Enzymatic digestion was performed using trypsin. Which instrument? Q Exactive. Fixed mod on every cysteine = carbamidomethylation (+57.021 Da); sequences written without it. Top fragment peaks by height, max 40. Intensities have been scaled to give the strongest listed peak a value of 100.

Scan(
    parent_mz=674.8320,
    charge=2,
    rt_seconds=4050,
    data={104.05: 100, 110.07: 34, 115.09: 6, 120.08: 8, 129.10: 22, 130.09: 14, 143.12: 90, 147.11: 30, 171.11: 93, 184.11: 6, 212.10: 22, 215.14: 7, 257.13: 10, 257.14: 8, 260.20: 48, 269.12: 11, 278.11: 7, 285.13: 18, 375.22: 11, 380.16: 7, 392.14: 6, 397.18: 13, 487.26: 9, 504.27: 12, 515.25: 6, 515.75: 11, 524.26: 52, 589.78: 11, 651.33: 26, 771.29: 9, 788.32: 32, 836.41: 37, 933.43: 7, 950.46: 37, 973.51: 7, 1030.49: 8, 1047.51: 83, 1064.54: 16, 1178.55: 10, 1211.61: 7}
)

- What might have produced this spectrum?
  AVMPNGQFEDLK
Match confidence: 99%
Other possibilities: none in contention

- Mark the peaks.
  104.05 -> imm. M, 171.11 -> b2, 143.12 -> a2, 1047.51 -> y9, 524.26 -> y9++, 260.20 -> y2, 950.46 -> y8, 836.41 -> y7, 147.11 -> y1, 651.33 -> y5, 212.10 -> int(PN), 129.10 -> y1-H2O, 130.09 -> y1-NH3, 397.18 -> int(PNGQ), 504.27 -> y4, 515.75 -> y9-NH3++, 269.12 -> int(PNG), 375.22 -> y3, 589.78 -> y10++, 1178.55 -> y10, 120.08 -> imm. F, 1030.49 -> y9-NH3, 933.43 -> y8-NH3, 515.25 -> y9-H2O++, 392.14 -> int(FED), 184.11 -> int(PN-CO)

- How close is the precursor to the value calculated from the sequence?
  +0.1 ppm, based on a calculated m/z of 674.8319.

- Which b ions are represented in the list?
  b2.